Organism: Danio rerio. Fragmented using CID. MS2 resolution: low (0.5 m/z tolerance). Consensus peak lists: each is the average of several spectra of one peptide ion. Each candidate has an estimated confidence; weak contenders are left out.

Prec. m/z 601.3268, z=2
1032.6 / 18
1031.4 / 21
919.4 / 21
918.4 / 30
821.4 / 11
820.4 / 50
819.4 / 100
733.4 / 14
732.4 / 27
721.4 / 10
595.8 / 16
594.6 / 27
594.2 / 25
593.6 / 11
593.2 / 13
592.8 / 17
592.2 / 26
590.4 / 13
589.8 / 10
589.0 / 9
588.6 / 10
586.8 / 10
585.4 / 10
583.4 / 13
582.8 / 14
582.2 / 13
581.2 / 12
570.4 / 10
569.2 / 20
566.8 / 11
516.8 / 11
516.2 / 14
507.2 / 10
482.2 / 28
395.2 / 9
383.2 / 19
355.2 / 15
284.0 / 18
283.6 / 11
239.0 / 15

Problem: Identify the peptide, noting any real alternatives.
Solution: {"VALVSYSSFTK": 0.99}

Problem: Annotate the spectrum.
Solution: 819.4: y_7 | 820.4: y_7 M+1 | 918.4: y_8 | 482.2: y_4 | 732.4: y_6 | 592.2: prec-H2O^2 | 1031.4: y_9 | 919.4: y_8 M+1 | 569.2: y_5 | 383.2: b_4 | 284.0: b_3 | 355.2: a_4 | 733.4: y_6 M+1 | 516.2: y_9^2 | 395.2: y_3

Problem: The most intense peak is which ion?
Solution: m/z 819.4 is due to y_7, that is, the last 7 residues (SYSSFTK), charge 1+.

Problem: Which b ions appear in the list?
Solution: b3 and b4.